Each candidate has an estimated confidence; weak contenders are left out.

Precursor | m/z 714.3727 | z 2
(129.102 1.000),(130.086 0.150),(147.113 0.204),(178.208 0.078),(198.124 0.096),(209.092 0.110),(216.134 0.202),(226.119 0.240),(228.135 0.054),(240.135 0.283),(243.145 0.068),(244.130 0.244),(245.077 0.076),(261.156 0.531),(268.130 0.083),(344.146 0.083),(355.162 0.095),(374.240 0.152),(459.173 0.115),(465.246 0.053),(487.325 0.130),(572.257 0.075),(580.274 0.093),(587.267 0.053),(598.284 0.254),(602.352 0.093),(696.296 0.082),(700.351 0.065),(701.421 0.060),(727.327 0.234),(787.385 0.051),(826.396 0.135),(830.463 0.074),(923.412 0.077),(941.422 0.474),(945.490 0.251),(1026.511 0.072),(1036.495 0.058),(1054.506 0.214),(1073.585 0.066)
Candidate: no confident match
Precursor neutral mass: 1426.731 Da

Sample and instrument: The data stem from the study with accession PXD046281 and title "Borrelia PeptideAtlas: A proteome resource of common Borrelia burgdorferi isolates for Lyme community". Derived from Borreliella burgdorferi. Experimental condition: run type: fraction series; strain: B31-5A4; extract: total proteome, high pH reversed-phase fractionation; fraction: fraction 8.